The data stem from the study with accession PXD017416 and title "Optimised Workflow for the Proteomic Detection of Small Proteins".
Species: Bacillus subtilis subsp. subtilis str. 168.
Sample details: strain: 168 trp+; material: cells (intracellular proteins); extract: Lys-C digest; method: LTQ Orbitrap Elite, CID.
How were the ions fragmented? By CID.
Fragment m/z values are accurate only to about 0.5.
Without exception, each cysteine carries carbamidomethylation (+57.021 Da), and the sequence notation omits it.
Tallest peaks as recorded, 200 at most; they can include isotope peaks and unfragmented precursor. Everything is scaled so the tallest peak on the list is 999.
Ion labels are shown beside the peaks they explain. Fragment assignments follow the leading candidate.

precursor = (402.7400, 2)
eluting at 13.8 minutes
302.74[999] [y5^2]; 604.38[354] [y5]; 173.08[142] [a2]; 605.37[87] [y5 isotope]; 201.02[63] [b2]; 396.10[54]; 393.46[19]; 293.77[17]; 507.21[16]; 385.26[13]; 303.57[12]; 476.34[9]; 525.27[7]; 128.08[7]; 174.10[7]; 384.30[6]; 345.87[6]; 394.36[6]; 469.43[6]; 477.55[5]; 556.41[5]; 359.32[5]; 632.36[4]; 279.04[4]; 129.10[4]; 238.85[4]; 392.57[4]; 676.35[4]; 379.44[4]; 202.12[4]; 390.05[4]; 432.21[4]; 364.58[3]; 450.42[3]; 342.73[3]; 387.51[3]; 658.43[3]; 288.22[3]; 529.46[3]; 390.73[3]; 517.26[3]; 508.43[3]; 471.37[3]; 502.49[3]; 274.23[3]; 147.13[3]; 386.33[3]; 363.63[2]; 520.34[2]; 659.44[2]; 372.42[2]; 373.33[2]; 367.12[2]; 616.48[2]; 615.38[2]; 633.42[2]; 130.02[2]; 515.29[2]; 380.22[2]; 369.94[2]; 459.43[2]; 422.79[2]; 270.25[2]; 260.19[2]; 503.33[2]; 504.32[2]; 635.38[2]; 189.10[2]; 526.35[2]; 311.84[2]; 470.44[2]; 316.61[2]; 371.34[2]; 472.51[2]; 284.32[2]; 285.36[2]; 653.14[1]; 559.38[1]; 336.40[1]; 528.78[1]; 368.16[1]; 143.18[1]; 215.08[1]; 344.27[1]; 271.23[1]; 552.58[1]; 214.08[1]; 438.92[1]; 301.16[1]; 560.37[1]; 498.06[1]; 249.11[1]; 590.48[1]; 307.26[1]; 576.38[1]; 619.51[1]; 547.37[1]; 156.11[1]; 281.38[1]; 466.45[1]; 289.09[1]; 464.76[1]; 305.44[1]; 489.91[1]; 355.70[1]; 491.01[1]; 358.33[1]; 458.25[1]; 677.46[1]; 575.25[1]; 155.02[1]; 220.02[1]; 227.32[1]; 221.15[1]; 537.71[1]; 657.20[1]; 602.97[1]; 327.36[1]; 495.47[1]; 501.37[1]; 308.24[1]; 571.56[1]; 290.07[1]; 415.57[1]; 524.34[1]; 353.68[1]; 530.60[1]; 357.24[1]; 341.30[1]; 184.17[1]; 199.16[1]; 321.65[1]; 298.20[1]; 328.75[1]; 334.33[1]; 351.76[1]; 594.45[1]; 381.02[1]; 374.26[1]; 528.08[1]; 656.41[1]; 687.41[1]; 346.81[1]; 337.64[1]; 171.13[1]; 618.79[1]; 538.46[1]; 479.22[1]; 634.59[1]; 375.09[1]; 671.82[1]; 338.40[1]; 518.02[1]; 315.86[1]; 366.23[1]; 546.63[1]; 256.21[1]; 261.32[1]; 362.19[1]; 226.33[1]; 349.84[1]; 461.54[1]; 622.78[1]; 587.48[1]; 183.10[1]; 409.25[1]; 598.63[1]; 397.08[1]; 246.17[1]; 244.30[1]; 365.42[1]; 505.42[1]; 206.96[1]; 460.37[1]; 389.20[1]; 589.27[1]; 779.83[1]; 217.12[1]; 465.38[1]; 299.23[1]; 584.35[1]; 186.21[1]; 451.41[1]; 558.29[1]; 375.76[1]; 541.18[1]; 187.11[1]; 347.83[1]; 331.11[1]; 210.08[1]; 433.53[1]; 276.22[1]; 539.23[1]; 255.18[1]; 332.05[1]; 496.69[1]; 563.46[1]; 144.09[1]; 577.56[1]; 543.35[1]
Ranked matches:
  SIPGFRK, probable
Elemental formula: C37H61N11O9
Theoretical neutral mass: 803.4654 Da
Mass error: +0.1 ppm
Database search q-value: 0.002
Residues the ladder does not order: S1-I2, P3-K7